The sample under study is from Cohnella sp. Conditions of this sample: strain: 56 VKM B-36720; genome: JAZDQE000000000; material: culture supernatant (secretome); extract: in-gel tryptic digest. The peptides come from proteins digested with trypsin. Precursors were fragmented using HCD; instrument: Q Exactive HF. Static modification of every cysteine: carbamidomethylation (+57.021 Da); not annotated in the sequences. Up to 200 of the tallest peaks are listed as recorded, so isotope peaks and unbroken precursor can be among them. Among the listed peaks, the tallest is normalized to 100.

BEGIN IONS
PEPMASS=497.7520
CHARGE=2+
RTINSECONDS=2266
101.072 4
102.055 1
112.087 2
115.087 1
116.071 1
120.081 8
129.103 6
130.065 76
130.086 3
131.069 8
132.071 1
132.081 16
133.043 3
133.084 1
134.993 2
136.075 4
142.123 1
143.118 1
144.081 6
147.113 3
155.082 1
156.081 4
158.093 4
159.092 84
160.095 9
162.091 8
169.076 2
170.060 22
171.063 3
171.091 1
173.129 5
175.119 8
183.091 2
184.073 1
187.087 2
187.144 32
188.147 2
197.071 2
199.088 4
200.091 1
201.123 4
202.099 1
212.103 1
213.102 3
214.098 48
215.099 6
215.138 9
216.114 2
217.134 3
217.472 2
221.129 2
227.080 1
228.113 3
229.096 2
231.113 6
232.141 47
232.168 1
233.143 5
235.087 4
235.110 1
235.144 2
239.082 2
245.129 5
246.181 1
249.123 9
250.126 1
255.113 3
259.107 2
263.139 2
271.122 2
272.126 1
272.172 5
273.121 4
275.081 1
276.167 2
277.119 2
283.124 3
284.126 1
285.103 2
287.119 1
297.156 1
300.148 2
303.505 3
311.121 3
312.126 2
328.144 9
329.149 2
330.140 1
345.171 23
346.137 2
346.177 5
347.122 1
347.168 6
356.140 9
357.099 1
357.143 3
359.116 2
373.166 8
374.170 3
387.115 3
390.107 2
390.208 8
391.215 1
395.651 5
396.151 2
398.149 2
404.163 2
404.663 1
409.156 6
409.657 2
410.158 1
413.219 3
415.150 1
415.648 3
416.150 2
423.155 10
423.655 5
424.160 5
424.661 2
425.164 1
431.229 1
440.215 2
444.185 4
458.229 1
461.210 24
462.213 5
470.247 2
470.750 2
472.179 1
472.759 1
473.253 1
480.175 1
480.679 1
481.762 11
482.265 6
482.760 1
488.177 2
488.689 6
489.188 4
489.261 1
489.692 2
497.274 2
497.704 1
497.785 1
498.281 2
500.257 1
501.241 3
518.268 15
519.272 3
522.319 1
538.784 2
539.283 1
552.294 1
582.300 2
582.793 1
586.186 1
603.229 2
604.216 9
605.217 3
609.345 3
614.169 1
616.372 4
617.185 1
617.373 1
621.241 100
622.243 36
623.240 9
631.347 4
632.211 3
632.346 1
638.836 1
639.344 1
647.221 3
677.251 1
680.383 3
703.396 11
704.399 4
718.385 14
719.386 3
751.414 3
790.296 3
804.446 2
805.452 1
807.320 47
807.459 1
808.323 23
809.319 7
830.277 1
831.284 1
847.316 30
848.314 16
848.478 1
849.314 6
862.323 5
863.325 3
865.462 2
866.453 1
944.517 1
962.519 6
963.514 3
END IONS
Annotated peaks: 175.119 y_1+, 276.167 y_2+, 390.208 y_3+, 518.268 y_4+, 631.347 y_5+, 718.385 y_6+, 865.462 y_7+, 277.119 b_2+, 158.093 y_1-NH3+, 500.257 y_4-H2O+, 501.241 y_4-NH3+, 259.107 b_2-H2O+, 346.137 b_3-H2O+, 102.055 a_1+, 249.123 a_2+, 101.072 imm(Q), 112.087 imm(R-NH3), 120.081 imm(F), 250.126 a_2+ isotope, 391.215 y_3+ isotope, 519.272 y_4+ isotope, 632.346 y_5+ isotope, 719.386 y_6+ isotope
Possible sequences:
  EFSLQNTR | 90%
Calculated mass: 993.4880 Da
Bond coverage: 7 of 7
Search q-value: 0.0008
Observed mass: 993.489 Da